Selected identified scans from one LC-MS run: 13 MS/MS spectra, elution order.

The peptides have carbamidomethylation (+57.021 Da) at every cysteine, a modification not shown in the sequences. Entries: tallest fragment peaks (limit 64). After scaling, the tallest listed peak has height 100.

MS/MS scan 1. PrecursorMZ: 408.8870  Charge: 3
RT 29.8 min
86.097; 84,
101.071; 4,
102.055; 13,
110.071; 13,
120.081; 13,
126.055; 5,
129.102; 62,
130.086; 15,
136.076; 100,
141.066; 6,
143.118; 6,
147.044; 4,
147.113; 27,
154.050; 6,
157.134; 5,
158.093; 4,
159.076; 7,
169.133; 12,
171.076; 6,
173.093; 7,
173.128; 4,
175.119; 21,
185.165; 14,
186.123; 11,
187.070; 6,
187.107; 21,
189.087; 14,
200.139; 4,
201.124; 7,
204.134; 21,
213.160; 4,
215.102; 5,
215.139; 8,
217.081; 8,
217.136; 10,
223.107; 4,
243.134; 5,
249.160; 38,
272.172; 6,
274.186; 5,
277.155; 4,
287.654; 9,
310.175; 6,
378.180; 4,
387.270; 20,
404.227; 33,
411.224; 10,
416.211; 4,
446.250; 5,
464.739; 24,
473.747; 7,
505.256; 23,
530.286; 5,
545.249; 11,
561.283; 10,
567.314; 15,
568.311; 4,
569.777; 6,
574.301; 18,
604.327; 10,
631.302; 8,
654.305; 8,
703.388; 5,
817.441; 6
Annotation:
y1	147.113
y2	310.175
y3	411.224
y5	567.314
b2	200.139
b4	416.211
y1-H2O	129.102
y1-NH3	130.086
immonium L/I	86.097
immonium E	102.055
immonium Y	136.076
Likeliest peptide: KASEELGVTYK
How sure: near certain, 99%
Modifications: none
Mass error: -0.5 ppm

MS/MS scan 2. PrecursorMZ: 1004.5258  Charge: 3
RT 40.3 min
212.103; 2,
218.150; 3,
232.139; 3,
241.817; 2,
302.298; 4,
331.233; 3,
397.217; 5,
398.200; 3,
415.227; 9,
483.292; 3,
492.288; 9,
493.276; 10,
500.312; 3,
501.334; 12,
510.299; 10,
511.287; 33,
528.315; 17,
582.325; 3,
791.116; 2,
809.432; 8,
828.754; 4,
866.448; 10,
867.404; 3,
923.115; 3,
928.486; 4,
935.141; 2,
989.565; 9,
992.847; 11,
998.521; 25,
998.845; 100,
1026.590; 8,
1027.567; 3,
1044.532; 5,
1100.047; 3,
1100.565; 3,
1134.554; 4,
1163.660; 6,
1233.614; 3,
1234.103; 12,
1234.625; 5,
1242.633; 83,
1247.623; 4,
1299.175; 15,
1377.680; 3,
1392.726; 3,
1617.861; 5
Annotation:
y2	218.150
y3	331.233
y5	501.334
y10	1026.590
y11	1163.660
y11 2+	582.325
y15	1617.861
y15 2+	809.432
y16 2+	866.448
y20 2+	1044.532
y24 2+	1242.633
y25 2+	1299.175
b4	415.227
b5	528.315
b22 2+	1134.554
y21-NH3 2+	1100.047
y24-H2O 2+	1233.614
y24-NH3 2+	1234.103
b2-H2O	212.103
b4-H2O	397.217
b4-NH3	398.200
b5-H2O	510.299
b5-NH3	511.287
b14-NH3	1377.680
b24-NH3 2+	1247.623
precursor-H2O 3+	998.521
precursor-NH3 3+	998.845
Likeliest peptide: QTGKLPGNQGEAVNPTQQHGPKQDGILAK
How sure: very likely, 90%
Modifications: none
Mass error: -1.0 ppm

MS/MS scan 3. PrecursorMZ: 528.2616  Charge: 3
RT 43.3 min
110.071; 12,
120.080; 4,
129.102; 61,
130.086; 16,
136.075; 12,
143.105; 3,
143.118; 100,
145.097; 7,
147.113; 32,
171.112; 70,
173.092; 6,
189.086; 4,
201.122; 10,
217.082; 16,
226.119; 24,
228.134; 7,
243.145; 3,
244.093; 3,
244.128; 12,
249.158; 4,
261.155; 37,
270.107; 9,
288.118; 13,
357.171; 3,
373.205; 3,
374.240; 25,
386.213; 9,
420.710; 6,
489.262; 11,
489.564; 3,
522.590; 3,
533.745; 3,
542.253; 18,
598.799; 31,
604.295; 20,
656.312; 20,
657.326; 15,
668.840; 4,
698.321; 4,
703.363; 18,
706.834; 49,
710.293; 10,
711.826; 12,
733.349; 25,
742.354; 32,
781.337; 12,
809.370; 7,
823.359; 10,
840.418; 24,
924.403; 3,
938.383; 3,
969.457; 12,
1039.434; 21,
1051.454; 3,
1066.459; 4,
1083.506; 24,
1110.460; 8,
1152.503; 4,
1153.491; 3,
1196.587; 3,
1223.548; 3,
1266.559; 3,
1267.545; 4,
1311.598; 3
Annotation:
y1	147.113
y2	261.155
y3	374.240
y4	489.262
y5	604.295
y6	703.363
y7	840.418
y7 2+	420.710
y8	969.457
y9	1083.506
y9 2+	542.253
y10	1196.587
y10 2+	598.799
y11	1311.598
y11 2+	656.312
y12 2+	706.834
y13 2+	742.354
b2	171.112
y1-H2O	129.102
y1-NH3	130.086
y2-H2O	243.145
y2-NH3	244.128
y9-NH3 2+	533.745
y12-NH3 2+	698.321
y13-H2O 2+	733.349
a2	143.118
precursor-NH3 3+	522.590
internal-AT-CO	145.097
internal-AT	173.092
internal-TD-CO	189.086
internal-TD	217.082
internal-IN	228.134
internal-NE	244.093
internal-ATD-H2O	270.107
internal-ATD	288.118
immonium H	110.071
Likeliest peptide: VATDINEHVDDINK
How sure: near certain, 99%
Modifications: none
Mass error: -0.3 ppm

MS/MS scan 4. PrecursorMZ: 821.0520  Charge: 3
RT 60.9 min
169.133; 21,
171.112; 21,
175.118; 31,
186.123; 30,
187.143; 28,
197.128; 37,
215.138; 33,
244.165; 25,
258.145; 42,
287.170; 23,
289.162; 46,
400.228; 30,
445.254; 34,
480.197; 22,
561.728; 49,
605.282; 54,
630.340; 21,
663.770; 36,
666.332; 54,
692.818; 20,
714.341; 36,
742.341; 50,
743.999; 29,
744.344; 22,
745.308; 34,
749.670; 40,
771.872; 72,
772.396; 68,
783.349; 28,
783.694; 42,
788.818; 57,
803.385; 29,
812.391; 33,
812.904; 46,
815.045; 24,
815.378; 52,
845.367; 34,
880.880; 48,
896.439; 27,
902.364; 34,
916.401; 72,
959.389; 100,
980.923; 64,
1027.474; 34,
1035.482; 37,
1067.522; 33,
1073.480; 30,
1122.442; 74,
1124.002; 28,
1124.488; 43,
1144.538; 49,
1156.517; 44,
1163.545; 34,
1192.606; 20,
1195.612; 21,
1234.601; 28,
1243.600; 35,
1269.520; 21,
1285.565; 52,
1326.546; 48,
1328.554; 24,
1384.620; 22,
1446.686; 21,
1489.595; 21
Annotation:
y1	175.118
y3	289.162
y5	445.254
y6	605.282
y7	742.341
y8	902.364
y9	959.389
y9 2+	480.197
y10	1122.442
y10 2+	561.728
y11	1269.520
y12	1326.546
y12 2+	663.770
y13	1489.595
y13 2+	745.308
y14 2+	788.818
y15 2+	845.367
y16 2+	880.880
y17 2+	916.401
y18 2+	980.923
y20 2+	1073.480
y21 2+	1124.002
y21 3+	749.670
y22 3+	783.349
b2	215.138
b6	630.340
b12	1192.606
b2-H2O	197.128
b15-NH3 2+	771.872
a2	187.143
precursor-H2O 3+	815.045
precursor-NH3 3+	815.378
internal-GK	186.123
internal-KE	258.145
internal-TGK	287.170
Likeliest peptide: LTTGKEAALSYGFYGCHCGVGGR
How sure: near certain, 99%
Modifications: only the fixed ones
Mass error: +1.1 ppm

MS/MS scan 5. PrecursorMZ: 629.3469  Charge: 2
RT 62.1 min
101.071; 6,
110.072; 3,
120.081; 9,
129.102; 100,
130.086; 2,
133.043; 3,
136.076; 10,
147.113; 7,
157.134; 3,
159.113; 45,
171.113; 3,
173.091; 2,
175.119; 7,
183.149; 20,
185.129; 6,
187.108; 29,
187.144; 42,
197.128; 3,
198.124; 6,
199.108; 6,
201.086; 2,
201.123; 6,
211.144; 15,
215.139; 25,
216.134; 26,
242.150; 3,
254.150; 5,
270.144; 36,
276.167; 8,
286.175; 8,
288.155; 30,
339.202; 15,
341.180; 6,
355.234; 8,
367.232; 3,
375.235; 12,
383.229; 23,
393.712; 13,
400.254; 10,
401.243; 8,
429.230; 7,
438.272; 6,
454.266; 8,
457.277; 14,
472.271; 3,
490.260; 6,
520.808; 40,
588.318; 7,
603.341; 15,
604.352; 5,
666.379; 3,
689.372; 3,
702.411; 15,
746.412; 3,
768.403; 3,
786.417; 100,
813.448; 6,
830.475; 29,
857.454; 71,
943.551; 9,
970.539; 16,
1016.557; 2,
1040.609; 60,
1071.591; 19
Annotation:
y1	147.113
y4	400.254
y5	457.277
y6	588.318
y8	786.417
y8 2+	393.712
y9	857.454
y9 2+	429.230
y10	970.539
y11	1071.591
b2	187.108
b3	288.155
b4	401.243
y1-H2O	129.102
y1-NH3	130.086
y3-NH3	286.175
y8-H2O	768.403
b3-H2O	270.144
b4-H2O	383.229
b5-H2O	454.266
a2	159.113
internal-IA-CO	157.134
internal-PT-CO	171.113
internal-IA	185.129
internal-TI-CO	187.144
internal-TI-H2O	197.128
internal-PT	199.108
internal-VT	201.123
internal-TI	215.139
internal-PGV	254.150
Likeliest peptide: SVTIAPTMGPGVK
How sure: near certain, 99%
Modifications: none
Mass error: -0.5 ppm

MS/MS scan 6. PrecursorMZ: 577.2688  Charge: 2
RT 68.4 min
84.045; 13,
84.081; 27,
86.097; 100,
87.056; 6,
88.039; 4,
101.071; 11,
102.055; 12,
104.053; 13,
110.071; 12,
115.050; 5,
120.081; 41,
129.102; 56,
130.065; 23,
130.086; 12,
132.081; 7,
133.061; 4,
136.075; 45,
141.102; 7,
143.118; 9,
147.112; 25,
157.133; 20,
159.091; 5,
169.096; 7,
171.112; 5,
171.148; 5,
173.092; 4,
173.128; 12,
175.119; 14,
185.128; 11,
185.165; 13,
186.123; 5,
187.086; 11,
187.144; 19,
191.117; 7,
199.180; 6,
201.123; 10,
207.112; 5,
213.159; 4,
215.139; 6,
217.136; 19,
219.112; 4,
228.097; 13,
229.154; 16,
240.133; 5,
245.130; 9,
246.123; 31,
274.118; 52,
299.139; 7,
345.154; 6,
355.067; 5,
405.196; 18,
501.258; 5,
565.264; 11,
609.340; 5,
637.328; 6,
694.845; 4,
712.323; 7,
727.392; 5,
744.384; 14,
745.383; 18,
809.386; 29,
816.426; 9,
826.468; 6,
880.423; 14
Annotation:
y1	147.112
y5	565.264
y7	809.386
y7 2+	405.196
y8	880.423
b2	274.118
b3	345.154
y1-H2O	129.102
y1-NH3	130.086
y7-CH4SO	745.383
y8-CH4SO	816.426
a2	246.123
immonium E-H2O	84.045
immonium K-NH3	84.081
immonium E	102.055
immonium M	104.053
immonium F	120.081
immonium W	159.091
Likeliest peptide: SWAPFAAM(ox)EK
How sure: near certain, 99%
Modifications: oxidation on M8
Mass error: -3.8 ppm

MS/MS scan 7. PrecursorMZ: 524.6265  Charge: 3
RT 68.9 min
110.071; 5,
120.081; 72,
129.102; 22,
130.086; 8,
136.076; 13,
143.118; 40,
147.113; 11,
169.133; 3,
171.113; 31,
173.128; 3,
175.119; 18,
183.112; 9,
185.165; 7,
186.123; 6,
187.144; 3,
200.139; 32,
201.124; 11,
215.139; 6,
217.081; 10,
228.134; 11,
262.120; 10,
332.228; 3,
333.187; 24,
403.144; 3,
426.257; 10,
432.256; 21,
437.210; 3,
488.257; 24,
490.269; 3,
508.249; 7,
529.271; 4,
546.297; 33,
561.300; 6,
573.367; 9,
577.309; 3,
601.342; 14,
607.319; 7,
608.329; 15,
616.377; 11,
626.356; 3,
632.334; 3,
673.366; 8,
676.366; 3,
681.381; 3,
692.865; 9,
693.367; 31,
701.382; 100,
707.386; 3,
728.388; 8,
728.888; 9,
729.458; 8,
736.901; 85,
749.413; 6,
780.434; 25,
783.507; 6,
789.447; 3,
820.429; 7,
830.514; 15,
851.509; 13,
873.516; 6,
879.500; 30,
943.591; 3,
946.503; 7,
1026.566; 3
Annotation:
y1	175.119
y3	333.187
y4	432.256
y5	546.297
y6	693.367
y11 2+	601.342
b8	780.434
b9	879.500
b10	1026.566
y5-NH3	529.271
immonium F	120.081
Likeliest peptide: IAGEQLPAVFNVSAR
How sure: very likely, 90%
Modifications: none
Mass error: +6.9 ppm

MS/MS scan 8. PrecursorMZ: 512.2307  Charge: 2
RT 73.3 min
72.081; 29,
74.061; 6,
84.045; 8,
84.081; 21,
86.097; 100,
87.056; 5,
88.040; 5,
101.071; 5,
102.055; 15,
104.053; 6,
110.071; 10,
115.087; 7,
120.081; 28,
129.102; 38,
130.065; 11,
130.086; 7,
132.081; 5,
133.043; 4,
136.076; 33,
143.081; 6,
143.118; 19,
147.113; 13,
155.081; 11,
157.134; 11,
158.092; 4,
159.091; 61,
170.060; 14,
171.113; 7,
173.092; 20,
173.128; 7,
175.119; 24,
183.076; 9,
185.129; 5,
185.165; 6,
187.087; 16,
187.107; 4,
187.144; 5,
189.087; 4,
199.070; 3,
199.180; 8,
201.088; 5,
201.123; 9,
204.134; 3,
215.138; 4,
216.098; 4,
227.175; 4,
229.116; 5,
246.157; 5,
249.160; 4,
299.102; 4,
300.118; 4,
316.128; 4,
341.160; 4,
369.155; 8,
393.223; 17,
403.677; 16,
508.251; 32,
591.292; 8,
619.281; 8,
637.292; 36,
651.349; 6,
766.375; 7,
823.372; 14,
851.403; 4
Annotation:
y1	175.119
y2	246.157
y3	393.223
y4	508.251
y5	637.292
y6	823.372
b2	201.088
y1-NH3	158.092
y5-H2O	619.281
y6-NH3 2+	403.677
b2-H2O	183.076
b3-H2O	369.155
a1	102.055
a2	173.092
immonium E-H2O	84.045
immonium D	88.040
immonium F	120.081
immonium W	159.091
Likeliest peptide: EAWEDFAR
How sure: near certain, 99%
Modifications: none
Mass error: +1.1 ppm

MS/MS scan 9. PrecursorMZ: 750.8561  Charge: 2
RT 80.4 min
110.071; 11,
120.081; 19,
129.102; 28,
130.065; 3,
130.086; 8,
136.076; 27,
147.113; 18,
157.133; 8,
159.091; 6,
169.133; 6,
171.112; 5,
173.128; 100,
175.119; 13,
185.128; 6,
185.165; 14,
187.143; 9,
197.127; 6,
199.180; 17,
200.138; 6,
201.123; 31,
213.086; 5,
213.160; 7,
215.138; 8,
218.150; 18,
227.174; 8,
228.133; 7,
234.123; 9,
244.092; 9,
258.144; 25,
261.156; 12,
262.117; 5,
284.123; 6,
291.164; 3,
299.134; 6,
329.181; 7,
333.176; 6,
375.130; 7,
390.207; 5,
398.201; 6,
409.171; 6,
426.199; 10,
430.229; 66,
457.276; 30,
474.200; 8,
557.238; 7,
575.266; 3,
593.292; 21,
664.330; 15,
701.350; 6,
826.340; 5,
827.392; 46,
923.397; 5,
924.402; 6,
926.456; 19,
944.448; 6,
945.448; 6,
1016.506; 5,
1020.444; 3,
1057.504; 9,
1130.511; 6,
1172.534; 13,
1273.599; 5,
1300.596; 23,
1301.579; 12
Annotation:
y1	147.113
y2	218.150
y3	333.176
y4	430.229
y5	593.292
y6	664.330
y7	827.392
y8	926.456
y9	1057.504
y10	1172.534
y12	1300.596
b2	201.123
b3	258.144
b4	329.181
y1-H2O	129.102
y1-NH3	130.086
y2-H2O	200.138
b5-H2O	426.199
b6-H2O	557.238
a2	173.128
internal-IG	171.112
internal-PD	213.086
internal-GAD	244.092
internal-PDA	284.123
internal-GADM	375.130
immonium Y	136.076
Likeliest peptide: SIGADMVYAYPDAK
How sure: near certain, 99%
Modifications: none
Mass error: +0.7 ppm

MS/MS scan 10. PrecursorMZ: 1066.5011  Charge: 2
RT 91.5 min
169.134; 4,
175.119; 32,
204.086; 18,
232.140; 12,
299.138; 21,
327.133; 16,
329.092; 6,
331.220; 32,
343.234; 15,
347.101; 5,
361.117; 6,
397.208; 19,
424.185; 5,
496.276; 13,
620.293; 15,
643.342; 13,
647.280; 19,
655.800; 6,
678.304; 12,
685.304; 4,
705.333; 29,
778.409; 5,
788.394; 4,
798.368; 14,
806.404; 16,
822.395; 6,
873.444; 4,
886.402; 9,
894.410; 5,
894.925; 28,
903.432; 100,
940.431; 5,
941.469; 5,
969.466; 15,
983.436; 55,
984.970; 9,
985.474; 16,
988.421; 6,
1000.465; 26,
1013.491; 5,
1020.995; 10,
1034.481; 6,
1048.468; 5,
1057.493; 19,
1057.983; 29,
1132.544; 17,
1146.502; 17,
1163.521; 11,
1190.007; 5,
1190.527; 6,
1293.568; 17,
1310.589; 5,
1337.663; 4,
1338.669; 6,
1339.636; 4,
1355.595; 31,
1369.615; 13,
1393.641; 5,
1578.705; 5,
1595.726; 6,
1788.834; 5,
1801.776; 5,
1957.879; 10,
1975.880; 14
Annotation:
y1	175.119
y2	331.220
y4	620.293
y8	1000.465
y9	1163.521
y10	1310.589
y10 2+	655.800
y11 2+	705.333
y13	1595.726
y13 2+	798.368
y15 2+	903.432
y16 2+	984.970
b2	327.133
b3	424.185
b7	822.395
b8	969.466
b9	1132.544
b15	1801.776
b16	1957.879
y8-NH3	983.436
y9-NH3	1146.502
y10-NH3	1293.568
y10-NH3 2+	647.280
y13-NH3	1578.705
y15-NH3	1788.834
y15-NH3 2+	894.925
a2	299.138
precursor-H2O 2+	1057.493
precursor-NH3 2+	1057.983
internal-PLGE	397.208
internal-PLGEV	496.276
internal-PLGEVF	643.342
y16 2+ isotope	985.474
Likeliest peptide: YYPLGEVFYPGPECERR
How sure: near certain, 99%
Modifications: only the fixed ones
Mass error: +2.0 ppm

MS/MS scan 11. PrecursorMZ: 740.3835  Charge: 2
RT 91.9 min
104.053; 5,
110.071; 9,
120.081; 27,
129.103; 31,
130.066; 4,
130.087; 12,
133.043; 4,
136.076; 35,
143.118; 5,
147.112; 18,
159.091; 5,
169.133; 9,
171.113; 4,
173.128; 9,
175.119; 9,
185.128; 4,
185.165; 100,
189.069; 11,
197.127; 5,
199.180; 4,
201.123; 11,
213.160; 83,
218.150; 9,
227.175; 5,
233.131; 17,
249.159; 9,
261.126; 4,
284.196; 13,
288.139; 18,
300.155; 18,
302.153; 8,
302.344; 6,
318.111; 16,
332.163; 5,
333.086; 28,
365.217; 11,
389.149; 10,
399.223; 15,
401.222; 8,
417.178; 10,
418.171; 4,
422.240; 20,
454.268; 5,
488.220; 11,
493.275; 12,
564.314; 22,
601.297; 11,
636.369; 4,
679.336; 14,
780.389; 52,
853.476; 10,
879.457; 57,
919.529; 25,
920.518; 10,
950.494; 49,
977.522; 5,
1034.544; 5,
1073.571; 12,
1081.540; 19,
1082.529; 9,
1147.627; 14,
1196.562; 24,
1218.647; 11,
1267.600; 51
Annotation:
y1	147.112
y2	218.150
y3	365.217
y4	422.240
y5	493.275
y6	564.314
y7	679.336
y8	780.389
y9	879.457
y10	950.494
y11	1081.540
y12	1196.562
y13	1267.600
b2	213.160
b3	284.196
b4	399.223
b6	601.297
y1-H2O	129.103
y1-NH3	130.087
y2-NH3	201.123
a2	185.165
internal-AV-CO	143.118
internal-AV	171.113
internal-LA	185.128
internal-LAD	300.155
internal-MAV	302.153
internal-ADM	318.111
internal-ADMA	389.149
internal-DMAV	417.178
immonium M	104.053
immonium F	120.081
Likeliest peptide: VLADMAVTDAAGFAK
How sure: very likely, 90%
Modifications: none
Mass error: +5.8 ppm

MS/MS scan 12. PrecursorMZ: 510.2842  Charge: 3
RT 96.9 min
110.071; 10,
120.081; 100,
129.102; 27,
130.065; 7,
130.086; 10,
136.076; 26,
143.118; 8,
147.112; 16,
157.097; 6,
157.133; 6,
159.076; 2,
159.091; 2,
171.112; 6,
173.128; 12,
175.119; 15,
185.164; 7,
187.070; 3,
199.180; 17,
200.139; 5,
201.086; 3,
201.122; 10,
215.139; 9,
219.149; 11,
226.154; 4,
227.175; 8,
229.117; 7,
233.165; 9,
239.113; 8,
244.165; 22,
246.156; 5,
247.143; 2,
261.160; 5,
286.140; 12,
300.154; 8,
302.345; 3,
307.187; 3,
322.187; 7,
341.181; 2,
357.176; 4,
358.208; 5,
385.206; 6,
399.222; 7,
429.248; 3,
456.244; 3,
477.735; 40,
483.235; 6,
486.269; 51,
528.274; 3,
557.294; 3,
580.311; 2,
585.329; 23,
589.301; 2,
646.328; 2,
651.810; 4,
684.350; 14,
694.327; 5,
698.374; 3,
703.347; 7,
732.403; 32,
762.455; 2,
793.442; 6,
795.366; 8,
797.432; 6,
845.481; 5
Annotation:
y1	147.112
y2	244.165
y3	358.208
y4	429.248
y5	486.269
y6	585.329
y7	732.403
y8	845.481
b2	157.097
b3	286.140
b4	385.206
b5	456.244
b7	684.350
b8	797.432
y1-NH3	130.086
y2-H2O	226.154
y3-NH3	341.181
a2	129.102
internal-VA-CO	143.118
internal-GE-CO	159.076
internal-VA	171.112
internal-GE	187.070
internal-AE	201.086
internal-EV-CO	201.122
internal-FV-CO	219.149
internal-EV	229.117
internal-IF-CO	233.165
internal-FV	247.143
internal-IF	261.160
internal-EVA	300.154
internal-GEVA	357.176
internal-VAEV	399.222
immonium F	120.081
Likeliest peptide: VGEVAEVIFVGANPK
How sure: near certain, 99%
Modifications: none
Mass error: +0.7 ppm

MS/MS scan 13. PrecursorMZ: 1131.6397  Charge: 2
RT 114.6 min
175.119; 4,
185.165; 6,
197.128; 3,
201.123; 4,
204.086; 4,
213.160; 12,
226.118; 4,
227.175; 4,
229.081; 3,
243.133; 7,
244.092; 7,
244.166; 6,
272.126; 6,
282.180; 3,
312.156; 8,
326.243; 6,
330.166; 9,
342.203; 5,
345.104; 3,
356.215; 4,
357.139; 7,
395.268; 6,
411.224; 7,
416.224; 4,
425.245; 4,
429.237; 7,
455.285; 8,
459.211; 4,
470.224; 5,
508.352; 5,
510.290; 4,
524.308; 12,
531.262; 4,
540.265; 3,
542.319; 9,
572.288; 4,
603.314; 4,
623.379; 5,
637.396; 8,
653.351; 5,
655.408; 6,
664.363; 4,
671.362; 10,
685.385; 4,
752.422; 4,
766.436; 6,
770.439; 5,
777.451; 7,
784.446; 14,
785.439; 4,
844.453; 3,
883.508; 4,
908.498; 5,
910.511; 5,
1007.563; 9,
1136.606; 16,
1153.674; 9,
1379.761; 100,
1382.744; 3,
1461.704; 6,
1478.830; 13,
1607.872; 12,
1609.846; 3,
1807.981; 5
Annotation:
y2	244.166
y5	603.314
y7	844.453
y10	1153.674
y12	1379.761
y13	1478.830
y14	1607.872
y16	1807.981
b2	213.160
b3	326.243
b4	455.285
b5	542.319
b6	655.408
b7	784.446
b8	883.508
b5-H2O	524.308
b6-H2O	637.396
b7-H2O	766.436
a2	185.165
internal-VP	197.128
internal-SI	201.123
internal-IL	227.175
internal-LE	243.133
internal-LES-H2O	312.156
internal-LES	330.166
internal-IEV	342.203
internal-ILE	356.215
internal-SIEV	429.237
internal-ESIE	459.211
internal-PEPVIQ	664.363
Likeliest peptide: VILESIEVPEPVIQLMVEPK
How sure: near certain, 99%
Modifications: none
Mass error: +2.5 ppm

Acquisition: The proteins underwent trypsin digestion.